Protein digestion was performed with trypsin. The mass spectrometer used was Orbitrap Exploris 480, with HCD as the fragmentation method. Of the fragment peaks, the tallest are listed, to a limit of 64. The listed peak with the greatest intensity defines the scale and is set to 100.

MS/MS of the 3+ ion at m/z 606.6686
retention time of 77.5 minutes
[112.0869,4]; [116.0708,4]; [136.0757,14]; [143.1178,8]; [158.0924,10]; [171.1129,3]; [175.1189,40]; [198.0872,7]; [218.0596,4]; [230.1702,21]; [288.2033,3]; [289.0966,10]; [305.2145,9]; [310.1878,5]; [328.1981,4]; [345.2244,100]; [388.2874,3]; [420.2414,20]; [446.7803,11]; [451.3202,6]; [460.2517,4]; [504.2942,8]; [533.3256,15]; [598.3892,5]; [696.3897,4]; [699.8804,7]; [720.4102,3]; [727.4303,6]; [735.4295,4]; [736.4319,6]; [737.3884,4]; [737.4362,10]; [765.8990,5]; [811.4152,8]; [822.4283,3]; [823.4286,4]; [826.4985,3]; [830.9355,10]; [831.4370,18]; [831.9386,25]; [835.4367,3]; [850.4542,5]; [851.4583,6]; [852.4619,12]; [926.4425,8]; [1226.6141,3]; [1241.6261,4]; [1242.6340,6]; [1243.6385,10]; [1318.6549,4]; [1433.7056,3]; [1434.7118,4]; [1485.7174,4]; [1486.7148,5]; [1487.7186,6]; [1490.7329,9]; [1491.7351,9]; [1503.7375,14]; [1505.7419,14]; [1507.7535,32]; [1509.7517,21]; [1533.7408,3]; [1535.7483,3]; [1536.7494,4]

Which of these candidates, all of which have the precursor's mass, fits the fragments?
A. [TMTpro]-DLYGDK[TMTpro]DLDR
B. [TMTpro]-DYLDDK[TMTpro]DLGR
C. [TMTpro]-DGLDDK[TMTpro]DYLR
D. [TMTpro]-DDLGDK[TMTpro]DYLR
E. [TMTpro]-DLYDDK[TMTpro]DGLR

E, that is, [TMTpro]-DLYDDK[TMTpro]DGLR. Matching b and y ions: 6 for A, 12 for B, 6 for C, 6 for D and 14 for E.

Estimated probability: 0.99
Matched peaks: {"immonium R-NH3": 112.0869, "immonium Y": 136.0757, "internal GL-CO": 143.1178, "y1-NH3": 158.0924, "internal GL": 171.1129, "y1": 175.1189, "y2": 288.2033, "cleaved tag": 305.2145, "y3-NH3": 328.1981, "y3": 345.2244, "b1": 420.2414, "y5(2+)": 446.7803, "y4": 460.2517, "y6(2+)": 504.2942, "b2": 533.3256, "b3": 696.3897, "y9(2+)": 699.8804, "b7(2+)": 737.3884, "b8(2+)": 765.8990, "b4": 811.4152, "b5": 926.4425}